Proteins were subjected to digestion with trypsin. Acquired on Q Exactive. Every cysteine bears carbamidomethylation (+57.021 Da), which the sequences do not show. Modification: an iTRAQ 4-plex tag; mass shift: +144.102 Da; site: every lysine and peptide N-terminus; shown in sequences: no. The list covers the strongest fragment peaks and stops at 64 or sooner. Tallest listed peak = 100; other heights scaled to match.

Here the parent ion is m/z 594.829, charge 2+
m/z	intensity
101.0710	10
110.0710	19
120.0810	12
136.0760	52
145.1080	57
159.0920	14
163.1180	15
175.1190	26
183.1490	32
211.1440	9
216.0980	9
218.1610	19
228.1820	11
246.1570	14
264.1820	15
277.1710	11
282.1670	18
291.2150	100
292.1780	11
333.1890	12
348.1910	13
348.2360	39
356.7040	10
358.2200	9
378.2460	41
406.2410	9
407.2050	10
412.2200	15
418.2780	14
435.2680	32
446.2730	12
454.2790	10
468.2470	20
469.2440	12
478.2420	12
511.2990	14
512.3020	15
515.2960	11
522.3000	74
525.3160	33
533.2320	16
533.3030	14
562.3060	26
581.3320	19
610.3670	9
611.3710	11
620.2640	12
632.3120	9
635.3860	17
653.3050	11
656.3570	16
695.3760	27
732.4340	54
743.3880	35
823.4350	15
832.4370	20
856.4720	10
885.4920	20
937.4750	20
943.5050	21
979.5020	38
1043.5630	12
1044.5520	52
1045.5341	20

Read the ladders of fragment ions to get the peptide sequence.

The precursor at m/z 594.829, charge 2+, has a neutral mass of 1187.643 Da.

y fragments, read from the C-terminus, starting with one water and one proton (19.018):
y1 291.2150: +272.1972 = K(+144.10)
y2 378.2460: +87.0310 = S
y3 525.3160: +147.0700 = F
y4 656.3570: +131.0410 = M
y5 743.3880: +87.0310 = S
y6 856.4720: +113.0840 = L/I
y7 943.5050: +87.0330 = S
How far from the last y ion to MH+? 245.15 = T with the terminal +144.10

b fragments, read from the N-terminus, starting with one proton (1.007):
b1 246.1570: +245.1497 = T with the terminal +144.10
b2 333.1890: +87.0320 = S
b3 446.2730: +113.0840 = L/I
b4 533.3030: +87.0300 = S

The matched sequence, TSLSMFSK, has a theoretical mass of 1187.646 Da. The masses do not tell L from I, so that choice is not read from the ladders.

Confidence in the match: 99%
Fragment assignments:
120.0810 imm(F)
145.1080 tag ion
218.1610 a1
246.1570 b1
291.2150 y1
333.1890 b2
378.2460 y2
418.2780 a3
446.2730 b3
515.2960 b4-H2O
525.3160 y3
533.3030 b4
656.3570 y4
743.3880 y5
856.4720 y6
943.5050 y7